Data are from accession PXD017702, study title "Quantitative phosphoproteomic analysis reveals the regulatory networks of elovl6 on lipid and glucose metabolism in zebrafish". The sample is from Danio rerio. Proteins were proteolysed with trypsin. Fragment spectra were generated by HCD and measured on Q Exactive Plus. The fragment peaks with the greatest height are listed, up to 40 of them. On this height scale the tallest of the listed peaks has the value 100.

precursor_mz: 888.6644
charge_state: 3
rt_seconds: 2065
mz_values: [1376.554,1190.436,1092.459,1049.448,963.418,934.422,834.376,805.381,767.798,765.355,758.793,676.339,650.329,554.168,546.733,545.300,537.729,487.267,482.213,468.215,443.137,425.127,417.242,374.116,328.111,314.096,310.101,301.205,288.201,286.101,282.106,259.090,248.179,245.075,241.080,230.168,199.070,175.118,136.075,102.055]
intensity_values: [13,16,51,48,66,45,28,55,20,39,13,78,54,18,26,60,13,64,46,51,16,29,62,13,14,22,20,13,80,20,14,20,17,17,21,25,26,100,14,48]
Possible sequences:
1. (tmt)-AGEYDS(ph)EEES(ph)EDEEMQEIR (0.99)
Elemental formula: C98[13C]4H157N24[15N]O52P2S; Theoretical neutral mass: 2662.9710 Da; Precursor mass error: +0.1 ppm; Cleavages seen: 13 of 18; Taxon: Danio rerio
Annotated peaks: imm. E (102.055) | imm. Y (136.075) | y1+ (175.118) | tag ion (230.168) | EE-H2O internal (241.080) | ED internal (245.075) | EE internal (259.090) | y2+ (288.201) | b1+ (301.205) | EDE internal (374.116) | y3+ (417.242) | b3+ (487.267) | y4+ (545.300) | b4+ (650.329) | y5+ (676.339) | b5+ (765.355) | y6+ (805.381) | b6-H3PO4+ (834.376) | y7+ (934.422) | b7-H3PO4+ (963.418) | y8+ (1049.448) | b8-H3PO4+ (1092.459) | b8+ (1190.436) | y11-H3PO4+ (1376.554)